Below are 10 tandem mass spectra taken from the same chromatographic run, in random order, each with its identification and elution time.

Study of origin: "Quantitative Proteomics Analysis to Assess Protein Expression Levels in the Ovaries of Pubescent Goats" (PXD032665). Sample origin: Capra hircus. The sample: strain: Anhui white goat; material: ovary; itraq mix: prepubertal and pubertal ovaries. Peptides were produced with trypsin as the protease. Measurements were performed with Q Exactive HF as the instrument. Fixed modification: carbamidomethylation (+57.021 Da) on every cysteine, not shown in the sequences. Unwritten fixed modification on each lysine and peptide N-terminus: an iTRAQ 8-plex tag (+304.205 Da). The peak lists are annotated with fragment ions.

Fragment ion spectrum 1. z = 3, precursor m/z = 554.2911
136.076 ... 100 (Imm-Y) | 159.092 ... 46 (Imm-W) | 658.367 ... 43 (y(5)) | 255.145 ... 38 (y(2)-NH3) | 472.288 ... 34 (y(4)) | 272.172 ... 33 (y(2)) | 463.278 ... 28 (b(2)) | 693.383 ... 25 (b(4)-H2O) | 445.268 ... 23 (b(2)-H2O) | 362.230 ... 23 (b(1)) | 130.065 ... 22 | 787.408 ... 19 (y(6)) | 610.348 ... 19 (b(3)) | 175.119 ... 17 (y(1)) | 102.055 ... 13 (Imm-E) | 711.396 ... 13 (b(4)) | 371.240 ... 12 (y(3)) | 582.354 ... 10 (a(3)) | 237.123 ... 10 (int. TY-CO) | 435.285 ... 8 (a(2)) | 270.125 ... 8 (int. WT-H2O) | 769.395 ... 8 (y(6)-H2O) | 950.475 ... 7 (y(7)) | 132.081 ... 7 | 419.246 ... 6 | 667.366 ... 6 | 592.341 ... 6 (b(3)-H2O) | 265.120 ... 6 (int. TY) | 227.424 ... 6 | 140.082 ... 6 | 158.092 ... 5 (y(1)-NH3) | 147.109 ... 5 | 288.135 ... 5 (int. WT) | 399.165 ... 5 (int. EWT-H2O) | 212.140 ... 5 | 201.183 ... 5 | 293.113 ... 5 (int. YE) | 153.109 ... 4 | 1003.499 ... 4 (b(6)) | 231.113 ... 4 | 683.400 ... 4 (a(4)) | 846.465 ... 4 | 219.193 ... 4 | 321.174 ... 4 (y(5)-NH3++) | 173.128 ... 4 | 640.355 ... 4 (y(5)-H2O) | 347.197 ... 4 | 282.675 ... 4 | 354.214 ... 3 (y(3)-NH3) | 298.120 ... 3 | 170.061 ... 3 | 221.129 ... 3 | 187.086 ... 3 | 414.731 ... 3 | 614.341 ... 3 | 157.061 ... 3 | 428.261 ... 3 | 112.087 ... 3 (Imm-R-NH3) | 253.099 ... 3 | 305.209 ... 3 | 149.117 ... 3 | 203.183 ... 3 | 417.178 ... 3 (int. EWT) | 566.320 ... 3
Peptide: GTFTYEWTVPR (very strong, 99%)
tR = 46.1 min

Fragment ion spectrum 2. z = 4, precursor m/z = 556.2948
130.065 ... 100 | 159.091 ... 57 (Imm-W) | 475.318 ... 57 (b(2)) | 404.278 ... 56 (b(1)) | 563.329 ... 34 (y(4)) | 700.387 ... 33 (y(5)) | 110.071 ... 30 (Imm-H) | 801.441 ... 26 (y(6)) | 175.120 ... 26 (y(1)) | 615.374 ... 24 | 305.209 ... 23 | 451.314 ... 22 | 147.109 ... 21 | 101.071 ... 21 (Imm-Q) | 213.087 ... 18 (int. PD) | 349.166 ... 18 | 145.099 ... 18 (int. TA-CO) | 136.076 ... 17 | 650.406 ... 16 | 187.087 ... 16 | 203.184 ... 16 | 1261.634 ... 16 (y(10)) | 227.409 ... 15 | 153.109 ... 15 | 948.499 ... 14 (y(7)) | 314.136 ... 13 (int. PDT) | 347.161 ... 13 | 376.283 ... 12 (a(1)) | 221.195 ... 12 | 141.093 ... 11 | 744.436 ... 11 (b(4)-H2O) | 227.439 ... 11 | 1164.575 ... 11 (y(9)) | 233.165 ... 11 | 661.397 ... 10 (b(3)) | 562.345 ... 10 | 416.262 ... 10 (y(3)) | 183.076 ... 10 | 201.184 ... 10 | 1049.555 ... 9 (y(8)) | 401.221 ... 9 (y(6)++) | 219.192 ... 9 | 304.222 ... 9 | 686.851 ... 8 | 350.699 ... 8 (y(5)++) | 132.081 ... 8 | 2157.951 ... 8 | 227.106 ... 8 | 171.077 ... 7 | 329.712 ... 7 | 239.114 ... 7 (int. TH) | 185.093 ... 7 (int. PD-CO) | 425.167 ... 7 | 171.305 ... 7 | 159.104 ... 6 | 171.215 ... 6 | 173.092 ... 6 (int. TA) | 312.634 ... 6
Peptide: VAWTAQPDTFTHFQLR (very strong, 99%)
tR = 49.4 min

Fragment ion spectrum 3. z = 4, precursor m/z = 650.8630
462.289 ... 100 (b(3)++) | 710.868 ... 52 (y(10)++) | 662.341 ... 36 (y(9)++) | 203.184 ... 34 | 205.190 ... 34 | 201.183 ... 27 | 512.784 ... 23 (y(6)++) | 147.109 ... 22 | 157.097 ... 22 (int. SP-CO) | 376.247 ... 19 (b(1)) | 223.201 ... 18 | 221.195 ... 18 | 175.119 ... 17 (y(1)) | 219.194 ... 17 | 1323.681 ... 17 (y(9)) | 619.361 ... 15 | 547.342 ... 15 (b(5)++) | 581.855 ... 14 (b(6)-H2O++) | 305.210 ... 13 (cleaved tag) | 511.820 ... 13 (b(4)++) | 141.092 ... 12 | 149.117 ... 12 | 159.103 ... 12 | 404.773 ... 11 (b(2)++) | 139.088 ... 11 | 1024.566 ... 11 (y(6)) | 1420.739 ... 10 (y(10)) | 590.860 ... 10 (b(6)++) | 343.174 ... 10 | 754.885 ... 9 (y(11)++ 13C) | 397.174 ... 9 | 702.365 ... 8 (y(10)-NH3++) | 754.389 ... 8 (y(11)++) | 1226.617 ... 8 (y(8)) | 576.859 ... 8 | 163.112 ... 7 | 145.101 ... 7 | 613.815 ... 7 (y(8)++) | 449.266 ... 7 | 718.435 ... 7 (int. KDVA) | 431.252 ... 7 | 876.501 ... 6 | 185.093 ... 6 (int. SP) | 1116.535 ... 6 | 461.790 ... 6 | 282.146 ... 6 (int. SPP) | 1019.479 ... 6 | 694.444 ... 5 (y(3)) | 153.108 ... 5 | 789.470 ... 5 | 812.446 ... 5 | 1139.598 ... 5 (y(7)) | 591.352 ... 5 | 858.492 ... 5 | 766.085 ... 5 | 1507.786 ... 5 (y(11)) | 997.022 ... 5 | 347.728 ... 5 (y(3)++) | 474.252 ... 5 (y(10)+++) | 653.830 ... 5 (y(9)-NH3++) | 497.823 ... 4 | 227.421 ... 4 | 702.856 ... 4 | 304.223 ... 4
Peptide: AKDVASPPSDSNESKR (very strong, 99%)
tR = 23.0 min

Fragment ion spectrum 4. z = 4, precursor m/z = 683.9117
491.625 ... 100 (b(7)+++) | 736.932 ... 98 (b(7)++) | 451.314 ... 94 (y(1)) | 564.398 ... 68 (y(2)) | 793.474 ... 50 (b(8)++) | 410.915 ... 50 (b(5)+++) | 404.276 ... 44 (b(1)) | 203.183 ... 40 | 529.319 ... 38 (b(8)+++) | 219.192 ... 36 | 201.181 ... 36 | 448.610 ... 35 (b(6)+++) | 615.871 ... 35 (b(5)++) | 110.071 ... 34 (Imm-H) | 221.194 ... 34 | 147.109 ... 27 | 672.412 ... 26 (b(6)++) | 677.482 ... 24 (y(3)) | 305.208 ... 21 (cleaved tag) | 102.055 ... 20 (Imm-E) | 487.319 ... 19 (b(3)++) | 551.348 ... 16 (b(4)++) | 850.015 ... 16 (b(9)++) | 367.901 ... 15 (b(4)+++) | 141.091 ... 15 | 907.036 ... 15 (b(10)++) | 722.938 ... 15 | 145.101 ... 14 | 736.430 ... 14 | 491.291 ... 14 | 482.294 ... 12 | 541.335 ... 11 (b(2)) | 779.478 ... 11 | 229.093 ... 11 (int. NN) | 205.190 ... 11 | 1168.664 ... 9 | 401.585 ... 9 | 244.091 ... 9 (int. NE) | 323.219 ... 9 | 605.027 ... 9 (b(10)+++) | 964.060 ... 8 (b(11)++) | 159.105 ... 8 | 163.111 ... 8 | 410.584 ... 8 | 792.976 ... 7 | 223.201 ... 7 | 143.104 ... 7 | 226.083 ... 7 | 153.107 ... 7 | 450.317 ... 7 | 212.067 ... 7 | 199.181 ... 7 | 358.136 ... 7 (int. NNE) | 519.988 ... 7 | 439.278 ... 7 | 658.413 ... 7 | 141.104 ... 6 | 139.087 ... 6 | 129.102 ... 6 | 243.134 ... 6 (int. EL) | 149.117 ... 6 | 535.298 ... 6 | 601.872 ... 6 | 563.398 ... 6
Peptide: VHKQELELLNNELLK (very strong, 99%)
tR = 44.9 min

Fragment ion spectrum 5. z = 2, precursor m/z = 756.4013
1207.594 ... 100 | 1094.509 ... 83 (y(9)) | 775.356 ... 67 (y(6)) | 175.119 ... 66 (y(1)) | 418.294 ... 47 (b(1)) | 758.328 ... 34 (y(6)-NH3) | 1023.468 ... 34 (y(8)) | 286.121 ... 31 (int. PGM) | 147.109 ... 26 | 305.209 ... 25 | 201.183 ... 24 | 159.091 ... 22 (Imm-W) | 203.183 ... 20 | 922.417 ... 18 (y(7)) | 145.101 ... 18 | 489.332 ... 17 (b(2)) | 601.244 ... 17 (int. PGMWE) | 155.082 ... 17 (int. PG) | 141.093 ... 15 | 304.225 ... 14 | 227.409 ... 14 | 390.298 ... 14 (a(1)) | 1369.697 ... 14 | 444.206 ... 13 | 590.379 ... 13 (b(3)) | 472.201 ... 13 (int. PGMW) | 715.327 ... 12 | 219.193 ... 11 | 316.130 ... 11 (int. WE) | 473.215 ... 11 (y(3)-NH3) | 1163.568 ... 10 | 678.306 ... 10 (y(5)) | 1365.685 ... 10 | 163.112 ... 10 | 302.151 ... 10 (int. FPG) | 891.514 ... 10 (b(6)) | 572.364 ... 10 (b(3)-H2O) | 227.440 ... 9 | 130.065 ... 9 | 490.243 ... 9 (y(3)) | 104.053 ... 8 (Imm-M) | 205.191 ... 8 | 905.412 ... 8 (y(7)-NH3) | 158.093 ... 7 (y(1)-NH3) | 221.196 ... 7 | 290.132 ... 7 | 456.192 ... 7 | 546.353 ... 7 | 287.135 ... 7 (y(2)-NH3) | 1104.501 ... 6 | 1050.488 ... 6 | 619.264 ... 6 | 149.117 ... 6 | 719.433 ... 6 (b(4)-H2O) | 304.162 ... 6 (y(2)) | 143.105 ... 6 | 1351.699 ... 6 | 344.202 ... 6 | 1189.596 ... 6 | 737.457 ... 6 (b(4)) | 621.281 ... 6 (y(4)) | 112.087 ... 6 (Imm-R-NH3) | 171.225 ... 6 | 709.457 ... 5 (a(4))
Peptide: IATFPGMWER (very strong, 99%)
tR = 51.6 min

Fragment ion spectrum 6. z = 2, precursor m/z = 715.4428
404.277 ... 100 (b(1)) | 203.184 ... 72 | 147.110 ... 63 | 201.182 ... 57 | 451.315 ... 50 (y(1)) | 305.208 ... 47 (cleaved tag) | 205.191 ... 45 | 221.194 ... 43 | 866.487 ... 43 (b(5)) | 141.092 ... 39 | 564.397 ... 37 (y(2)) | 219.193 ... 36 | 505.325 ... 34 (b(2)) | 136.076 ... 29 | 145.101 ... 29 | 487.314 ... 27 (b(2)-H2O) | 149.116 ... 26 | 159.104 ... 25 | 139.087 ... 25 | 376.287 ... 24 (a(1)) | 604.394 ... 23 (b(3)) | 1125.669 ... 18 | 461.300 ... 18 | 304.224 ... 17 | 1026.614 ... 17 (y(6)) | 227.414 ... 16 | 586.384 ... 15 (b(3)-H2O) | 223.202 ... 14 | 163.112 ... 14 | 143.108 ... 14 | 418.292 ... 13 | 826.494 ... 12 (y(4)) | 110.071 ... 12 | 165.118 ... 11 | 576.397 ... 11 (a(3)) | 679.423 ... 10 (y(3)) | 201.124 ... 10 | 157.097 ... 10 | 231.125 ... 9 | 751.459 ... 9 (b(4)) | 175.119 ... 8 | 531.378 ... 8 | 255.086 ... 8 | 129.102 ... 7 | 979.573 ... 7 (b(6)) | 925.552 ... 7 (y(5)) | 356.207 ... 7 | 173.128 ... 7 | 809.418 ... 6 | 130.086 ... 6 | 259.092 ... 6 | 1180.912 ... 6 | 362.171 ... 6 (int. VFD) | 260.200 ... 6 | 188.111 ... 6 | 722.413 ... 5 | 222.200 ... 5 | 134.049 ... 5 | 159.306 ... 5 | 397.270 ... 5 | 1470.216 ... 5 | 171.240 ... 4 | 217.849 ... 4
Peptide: VTVFDLK (very strong, 99%)
tR = 46.6 min

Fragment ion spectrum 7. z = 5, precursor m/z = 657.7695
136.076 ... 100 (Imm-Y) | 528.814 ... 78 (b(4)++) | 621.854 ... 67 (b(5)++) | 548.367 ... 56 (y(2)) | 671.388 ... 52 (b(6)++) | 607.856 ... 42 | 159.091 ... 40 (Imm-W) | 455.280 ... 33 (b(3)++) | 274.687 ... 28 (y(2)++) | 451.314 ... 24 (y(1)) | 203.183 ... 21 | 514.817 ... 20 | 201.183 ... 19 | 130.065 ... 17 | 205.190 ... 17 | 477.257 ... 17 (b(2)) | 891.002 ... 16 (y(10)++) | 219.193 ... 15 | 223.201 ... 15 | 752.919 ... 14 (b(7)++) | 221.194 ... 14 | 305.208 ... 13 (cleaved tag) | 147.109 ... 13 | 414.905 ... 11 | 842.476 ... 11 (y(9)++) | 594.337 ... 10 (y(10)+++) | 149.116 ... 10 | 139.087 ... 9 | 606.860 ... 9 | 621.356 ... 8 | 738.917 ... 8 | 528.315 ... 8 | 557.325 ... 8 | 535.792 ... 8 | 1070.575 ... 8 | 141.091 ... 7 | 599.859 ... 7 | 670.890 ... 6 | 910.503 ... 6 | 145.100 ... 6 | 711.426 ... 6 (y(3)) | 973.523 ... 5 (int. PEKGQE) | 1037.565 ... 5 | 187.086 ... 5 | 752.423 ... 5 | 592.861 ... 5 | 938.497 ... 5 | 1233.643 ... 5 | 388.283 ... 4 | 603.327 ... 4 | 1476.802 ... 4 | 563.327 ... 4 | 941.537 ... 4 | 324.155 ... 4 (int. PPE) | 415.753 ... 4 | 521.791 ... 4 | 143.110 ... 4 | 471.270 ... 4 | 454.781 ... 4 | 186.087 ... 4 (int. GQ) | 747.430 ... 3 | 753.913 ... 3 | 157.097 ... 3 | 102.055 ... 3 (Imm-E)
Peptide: GDKFWVYPPEKGQEYPK (very strong, 99%)
tR = 40.3 min

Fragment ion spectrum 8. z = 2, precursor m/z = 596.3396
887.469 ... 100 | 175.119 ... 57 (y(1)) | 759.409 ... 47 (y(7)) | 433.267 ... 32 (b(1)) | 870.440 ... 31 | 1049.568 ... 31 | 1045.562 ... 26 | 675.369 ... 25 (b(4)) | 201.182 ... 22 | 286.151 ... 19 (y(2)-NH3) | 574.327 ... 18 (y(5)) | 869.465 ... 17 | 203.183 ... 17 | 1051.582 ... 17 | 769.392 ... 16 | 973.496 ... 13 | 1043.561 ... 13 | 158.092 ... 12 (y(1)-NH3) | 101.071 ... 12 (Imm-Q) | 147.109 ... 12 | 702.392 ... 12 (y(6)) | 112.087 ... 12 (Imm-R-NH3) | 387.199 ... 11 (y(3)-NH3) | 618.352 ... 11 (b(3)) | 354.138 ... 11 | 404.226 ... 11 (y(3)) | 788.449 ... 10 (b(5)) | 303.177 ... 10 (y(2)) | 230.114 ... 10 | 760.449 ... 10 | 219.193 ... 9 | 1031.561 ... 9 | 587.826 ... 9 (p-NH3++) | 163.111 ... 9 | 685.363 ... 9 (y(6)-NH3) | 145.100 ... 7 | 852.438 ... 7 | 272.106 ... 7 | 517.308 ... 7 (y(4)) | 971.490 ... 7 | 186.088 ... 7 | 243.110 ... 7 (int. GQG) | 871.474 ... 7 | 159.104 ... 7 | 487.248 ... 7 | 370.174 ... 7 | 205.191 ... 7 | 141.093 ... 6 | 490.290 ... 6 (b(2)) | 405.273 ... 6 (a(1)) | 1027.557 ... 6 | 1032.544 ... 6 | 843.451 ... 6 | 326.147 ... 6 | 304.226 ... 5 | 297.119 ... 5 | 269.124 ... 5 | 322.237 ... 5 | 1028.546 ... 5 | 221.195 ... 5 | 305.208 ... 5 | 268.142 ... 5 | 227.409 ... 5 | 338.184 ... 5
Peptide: QGQGLTQR (very strong, 99%)
tR = 19.0 min

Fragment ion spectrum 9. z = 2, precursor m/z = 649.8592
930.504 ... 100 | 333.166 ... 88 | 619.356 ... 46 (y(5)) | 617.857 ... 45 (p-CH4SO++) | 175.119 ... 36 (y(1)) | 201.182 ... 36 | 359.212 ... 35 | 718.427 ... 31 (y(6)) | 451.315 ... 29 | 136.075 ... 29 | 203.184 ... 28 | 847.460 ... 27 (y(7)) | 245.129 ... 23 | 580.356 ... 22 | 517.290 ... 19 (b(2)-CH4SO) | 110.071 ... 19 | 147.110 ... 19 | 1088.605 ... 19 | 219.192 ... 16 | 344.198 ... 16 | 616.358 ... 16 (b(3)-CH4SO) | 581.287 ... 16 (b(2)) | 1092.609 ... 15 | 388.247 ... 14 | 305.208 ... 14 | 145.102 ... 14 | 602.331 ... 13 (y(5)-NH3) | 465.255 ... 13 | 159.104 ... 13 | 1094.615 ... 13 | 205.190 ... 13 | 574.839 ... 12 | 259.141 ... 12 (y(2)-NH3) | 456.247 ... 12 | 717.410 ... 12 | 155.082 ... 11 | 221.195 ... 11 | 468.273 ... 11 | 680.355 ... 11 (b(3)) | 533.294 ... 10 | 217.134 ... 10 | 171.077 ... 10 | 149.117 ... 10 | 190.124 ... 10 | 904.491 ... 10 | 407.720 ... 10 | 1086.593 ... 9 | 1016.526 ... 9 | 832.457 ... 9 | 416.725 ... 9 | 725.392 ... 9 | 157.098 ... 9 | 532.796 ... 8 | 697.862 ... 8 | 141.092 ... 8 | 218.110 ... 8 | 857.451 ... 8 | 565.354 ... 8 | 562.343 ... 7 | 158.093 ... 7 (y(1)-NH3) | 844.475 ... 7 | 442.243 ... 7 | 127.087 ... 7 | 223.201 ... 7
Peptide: M(+15.99)EVPFVTR (strong, 95%)
tR = 36.7 min

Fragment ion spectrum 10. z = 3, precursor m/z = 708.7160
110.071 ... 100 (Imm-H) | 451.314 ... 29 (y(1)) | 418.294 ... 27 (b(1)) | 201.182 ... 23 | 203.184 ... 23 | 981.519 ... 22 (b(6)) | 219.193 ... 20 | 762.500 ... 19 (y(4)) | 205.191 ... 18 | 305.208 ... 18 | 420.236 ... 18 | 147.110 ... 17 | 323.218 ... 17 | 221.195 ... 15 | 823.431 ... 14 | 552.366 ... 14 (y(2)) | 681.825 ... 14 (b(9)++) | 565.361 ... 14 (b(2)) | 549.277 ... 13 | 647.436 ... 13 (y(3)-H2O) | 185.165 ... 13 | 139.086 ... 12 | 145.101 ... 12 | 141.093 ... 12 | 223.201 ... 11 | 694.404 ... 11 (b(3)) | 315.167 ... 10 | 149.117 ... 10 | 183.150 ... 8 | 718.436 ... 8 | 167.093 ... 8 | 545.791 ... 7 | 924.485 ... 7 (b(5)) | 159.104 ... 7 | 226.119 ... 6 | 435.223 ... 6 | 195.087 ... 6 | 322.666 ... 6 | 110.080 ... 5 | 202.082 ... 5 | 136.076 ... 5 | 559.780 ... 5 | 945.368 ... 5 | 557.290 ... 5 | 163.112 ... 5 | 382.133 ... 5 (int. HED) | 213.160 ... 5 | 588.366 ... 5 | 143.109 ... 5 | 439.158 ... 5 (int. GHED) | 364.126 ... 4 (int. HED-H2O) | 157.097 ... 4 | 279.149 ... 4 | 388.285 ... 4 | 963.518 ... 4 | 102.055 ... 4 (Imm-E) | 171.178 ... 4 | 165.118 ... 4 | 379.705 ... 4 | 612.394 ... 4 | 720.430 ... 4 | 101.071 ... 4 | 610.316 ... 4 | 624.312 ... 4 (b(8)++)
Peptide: LFEETGHEDPITK (very strong, 99%)
tR = 39.2 min